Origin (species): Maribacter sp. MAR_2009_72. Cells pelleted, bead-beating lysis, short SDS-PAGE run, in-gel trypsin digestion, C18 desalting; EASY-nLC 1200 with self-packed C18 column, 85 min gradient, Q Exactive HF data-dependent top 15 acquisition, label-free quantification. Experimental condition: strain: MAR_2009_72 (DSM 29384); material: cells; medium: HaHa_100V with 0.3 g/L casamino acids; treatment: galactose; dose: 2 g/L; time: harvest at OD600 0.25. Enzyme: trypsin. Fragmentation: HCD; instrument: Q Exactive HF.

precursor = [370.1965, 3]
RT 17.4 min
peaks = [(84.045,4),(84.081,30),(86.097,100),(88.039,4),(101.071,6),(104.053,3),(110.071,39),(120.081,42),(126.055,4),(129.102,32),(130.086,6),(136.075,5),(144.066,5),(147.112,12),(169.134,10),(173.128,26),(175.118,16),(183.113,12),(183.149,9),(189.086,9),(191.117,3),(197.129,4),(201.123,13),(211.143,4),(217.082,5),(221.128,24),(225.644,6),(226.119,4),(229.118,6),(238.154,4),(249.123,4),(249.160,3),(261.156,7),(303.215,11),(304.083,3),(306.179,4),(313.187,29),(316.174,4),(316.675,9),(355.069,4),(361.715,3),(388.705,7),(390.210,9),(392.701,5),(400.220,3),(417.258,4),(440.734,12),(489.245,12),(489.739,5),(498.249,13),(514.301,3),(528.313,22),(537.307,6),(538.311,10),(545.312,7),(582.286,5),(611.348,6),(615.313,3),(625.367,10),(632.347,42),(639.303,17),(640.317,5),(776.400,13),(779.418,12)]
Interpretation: LDTFSQNKR, 99%
PTMs: none
Calculated mass: 1107.5673 Da
Mass error: +0.4 ppm
Explained intensity: 53%
Observed mass: 1107.568 Da
Fragment matches: y1 175.118, y2 303.215, y3 417.258, y4 545.312, y5 632.347, y5++ 316.675, y6 779.418, y6++ 390.210, y7++ 440.734, y8++ 498.249, b2 229.118, y5-NH3 615.313, y8-H2O++ 489.245, y8-NH3++ 489.739, a2 201.123, int DT-CO 189.086, int DT 217.082, int TF-CO 221.128, int TF 249.123, immonium Q-NH3 84.045, immonium K-NH3 84.081, immonium L/I 86.097, immonium D 88.039, immonium Q 101.071, immonium F 120.081